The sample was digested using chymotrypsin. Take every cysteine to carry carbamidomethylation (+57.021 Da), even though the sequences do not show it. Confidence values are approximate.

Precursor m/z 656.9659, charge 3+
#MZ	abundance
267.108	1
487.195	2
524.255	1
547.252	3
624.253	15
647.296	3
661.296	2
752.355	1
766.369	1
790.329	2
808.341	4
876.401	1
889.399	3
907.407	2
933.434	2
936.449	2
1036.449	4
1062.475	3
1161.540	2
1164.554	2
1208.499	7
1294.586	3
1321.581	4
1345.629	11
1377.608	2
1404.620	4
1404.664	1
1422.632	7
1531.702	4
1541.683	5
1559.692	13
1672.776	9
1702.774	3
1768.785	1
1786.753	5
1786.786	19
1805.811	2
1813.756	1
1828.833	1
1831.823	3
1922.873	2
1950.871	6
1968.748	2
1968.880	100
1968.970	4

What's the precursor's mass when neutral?
With 1.00728 as the proton mass, (m/z − 1.00728) × 3 = 1967.876 Da.

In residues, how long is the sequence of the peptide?
Its length is 17 residues.

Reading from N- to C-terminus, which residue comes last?
Y, tyrosine.

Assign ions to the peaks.
267.11	b2
487.20	b4
547.25	y4
624.25	b5
661.30	b12^2
790.33	b7-H2O
808.34	b7
889.40	b8-H2O
907.41	b8
933.43	y8
1036.45	b9
1062.48	y9
1161.54	y10
1208.50	b11
1321.58	b12
1345.63	y12
1404.62	b13-H2O
1422.63	b13
1531.70	a14
1541.68	b14-H2O
1559.69	b14
1672.78	b15
1702.77	y15
1831.82	y16
1968.88	p

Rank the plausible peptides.
HEYGHPSVEGDITHIDY 0.99

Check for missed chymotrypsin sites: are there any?
1; cleavage was missed after Y3.

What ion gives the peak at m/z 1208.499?
That peak, m/z 1208.499, is b11: the first 11 residues (HEYGHPSVEGD), charge 1+.

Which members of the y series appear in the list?
y4, y8, y9, y10, y12, y15 and y16.